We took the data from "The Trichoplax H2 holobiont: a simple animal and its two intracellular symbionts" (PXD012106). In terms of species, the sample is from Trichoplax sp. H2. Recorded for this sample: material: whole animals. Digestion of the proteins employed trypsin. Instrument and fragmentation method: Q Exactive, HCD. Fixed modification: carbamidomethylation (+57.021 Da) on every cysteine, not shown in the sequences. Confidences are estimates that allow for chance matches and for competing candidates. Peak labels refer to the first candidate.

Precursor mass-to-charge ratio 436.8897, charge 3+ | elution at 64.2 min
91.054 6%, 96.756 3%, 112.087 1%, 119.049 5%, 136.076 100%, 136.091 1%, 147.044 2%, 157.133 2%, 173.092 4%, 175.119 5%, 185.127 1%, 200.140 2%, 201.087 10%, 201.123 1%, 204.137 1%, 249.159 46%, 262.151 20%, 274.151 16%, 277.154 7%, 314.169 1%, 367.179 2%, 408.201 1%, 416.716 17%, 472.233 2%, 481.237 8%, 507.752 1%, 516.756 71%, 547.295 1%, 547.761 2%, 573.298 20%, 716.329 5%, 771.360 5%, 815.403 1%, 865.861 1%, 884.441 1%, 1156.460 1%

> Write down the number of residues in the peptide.
11 amino acid residues.

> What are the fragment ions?
112.087  immonium R-NH3
136.076  immonium Y
157.133  internal-LA-CO
173.092  internal-AE-CO
175.119  y1
185.127  internal-LA
201.087  internal-AE
249.159  a2
262.151  y2
274.151  y4++
277.154  b2
314.169  internal-LAE
367.179  y6++
408.201  y7-NH3++
416.716  y7++
472.233  y8-H2O++
481.237  y8++
507.752  y9-H2O++
516.756  y9++
547.295  y4
573.298  y10++
716.329  y6-NH3
815.403  y7-NH3

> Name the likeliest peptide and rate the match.
YLAEVADRESR
Estimated confidence: very strong, 99%

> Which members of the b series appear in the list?
b2.

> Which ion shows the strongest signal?
The ion at m/z 136.076 is immonium Y, corresponding to the immonium ion of tyrosine.

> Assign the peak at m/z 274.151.
The signal at m/z 274.151 corresponds to y4++, namely the last 4 residues (RESR), charge 2+.

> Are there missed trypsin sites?
The chain stayed uncut after R8, which makes 1.